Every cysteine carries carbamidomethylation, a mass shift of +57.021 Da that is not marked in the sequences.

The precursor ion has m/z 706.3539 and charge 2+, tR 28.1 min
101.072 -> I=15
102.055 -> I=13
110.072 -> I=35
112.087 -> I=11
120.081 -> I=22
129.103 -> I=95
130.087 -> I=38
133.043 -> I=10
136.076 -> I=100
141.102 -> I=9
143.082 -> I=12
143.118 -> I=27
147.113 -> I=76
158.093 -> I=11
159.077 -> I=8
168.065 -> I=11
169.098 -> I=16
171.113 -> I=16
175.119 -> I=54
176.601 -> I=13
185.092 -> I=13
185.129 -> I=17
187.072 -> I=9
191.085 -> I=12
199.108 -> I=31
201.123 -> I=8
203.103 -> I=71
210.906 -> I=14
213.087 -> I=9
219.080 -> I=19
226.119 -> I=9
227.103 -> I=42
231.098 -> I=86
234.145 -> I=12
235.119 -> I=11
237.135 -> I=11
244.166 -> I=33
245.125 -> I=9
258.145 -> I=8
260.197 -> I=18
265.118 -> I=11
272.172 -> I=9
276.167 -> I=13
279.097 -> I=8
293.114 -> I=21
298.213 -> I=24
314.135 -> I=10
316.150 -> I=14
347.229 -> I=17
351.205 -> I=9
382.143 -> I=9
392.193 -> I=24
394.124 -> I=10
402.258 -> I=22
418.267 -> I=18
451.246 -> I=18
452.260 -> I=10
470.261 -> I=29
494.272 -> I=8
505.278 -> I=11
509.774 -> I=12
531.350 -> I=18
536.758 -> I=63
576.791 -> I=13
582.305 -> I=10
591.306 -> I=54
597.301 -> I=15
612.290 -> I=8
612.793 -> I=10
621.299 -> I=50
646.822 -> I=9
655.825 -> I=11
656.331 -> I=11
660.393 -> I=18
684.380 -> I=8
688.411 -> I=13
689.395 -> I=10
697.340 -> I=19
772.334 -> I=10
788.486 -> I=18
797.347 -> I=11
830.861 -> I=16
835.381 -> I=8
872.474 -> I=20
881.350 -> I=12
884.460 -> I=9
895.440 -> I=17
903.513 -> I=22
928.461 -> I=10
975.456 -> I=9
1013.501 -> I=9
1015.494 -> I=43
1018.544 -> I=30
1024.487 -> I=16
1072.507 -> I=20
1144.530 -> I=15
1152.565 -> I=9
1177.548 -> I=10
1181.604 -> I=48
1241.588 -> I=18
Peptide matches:
1. TEYDDKEIASLK | secure
Mods: none | Elemental formula: C61H98N14O24 | Error: +3.8 ppm | Bonds covered: 11 of 11 | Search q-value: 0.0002 | Observed mass: 1410.693 Da | Residues the ladder does not order: none
Fragment ions: 102.055 = imm(E); 129.103 = y1-H2O; 130.087 = y1-NH3; 136.076 = imm(Y); 147.113 = y1; 203.103 = a2; 213.087 = b2-H2O; 231.098 = b2; 260.197 = y2; 347.229 = y3; 394.124 = internal YDD; 418.267 = y4; 452.260 = y8^2; 509.774 = y9^2; 531.350 = y5; 582.305 = y10-H2O^2; 591.306 = y10^2; 646.822 = y11-H2O^2; 655.825 = y11^2; 656.331 = y11^2 13C; 660.393 = y6; 697.340 = precursor-H2O^2; 788.486 = y7; 881.350 = b7; 903.513 = y8; 1018.544 = y9; 1181.604 = y10

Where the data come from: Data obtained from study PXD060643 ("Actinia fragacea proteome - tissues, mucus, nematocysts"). This sample is of Actinia fragacea origin. The sample: extract: SDT buffer protein extract, trypsin digest. Enzyme: trypsin. Which instrument and fragmentation? Q Exactive HF and HCD.